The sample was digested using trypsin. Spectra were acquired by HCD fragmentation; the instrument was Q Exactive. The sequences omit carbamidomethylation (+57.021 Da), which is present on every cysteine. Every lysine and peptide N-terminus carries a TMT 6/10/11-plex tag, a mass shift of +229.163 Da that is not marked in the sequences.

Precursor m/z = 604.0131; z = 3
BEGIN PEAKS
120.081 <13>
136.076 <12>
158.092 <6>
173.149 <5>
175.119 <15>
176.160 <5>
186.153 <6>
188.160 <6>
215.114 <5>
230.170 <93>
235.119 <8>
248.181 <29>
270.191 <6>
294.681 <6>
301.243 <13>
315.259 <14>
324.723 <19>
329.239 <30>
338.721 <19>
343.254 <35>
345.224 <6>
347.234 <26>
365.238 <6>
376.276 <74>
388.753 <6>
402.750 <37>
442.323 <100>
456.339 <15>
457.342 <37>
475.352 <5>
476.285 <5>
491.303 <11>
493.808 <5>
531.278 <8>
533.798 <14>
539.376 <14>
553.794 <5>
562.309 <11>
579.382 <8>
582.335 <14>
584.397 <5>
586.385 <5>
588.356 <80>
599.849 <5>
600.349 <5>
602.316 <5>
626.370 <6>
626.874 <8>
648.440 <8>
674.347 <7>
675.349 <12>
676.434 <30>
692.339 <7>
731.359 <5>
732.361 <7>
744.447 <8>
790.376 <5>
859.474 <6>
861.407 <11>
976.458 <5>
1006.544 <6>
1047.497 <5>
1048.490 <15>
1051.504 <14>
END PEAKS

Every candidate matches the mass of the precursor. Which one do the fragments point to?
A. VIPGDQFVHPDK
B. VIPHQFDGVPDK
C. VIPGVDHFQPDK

(B)
Matched b and y ions by option: 7 for A, 16 for B and 7 for C.

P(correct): 99%
Assignments: imm. F 120.081, whole tag 230.170, internal PH 235.119, y3^2 294.681, a1 301.243, b1 329.239, b4^2 338.721, y1 376.276, b5^2 402.750, b2 442.323, b6^2 476.285, y2 491.303, b7^2 533.798, b3 539.376, b8-NH3^2 553.794, b8^2 562.309, y3 588.356, a4 648.440, b4 676.434, y5 744.447, y6 859.474, y7 1006.544